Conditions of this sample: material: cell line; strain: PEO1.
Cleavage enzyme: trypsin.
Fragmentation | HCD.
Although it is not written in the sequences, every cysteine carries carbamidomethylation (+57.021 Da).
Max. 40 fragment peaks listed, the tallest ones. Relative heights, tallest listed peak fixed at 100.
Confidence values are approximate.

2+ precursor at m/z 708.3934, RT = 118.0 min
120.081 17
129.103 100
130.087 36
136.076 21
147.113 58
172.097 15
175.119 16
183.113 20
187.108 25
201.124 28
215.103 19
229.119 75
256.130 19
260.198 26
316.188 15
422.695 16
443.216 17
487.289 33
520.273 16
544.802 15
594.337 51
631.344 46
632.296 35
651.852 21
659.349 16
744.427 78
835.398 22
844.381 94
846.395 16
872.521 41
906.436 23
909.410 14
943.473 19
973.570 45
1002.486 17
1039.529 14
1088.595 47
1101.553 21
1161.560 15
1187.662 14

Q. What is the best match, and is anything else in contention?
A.
- LDVDTKLNEQLK - 0.99

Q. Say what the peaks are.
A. 129.10 is y1-H2O+ | 130.09 is y1-NH3+ | 147.11 is y1+ | 187.11 is internal-DV-CO | 201.12 is a2+ | 215.10 is internal-DV | 229.12 is b2+ | 260.20 is y2+ | 443.22 is b4+ | 487.29 is y8++ | 544.80 is y9++ | 594.34 is y10++ | 631.34 is y5+ | 651.85 is y11++ | 744.43 is y6+ | 872.52 is y7+ | 973.57 is y8+ | 1088.60 is y9+ | 1187.66 is y10+

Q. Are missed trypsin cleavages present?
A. The number of missed sites is 1: after K6.

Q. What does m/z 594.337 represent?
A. Identity of m/z 594.337: y10++ - the last 10 residues (VDTKLNEQLK), charge 2+.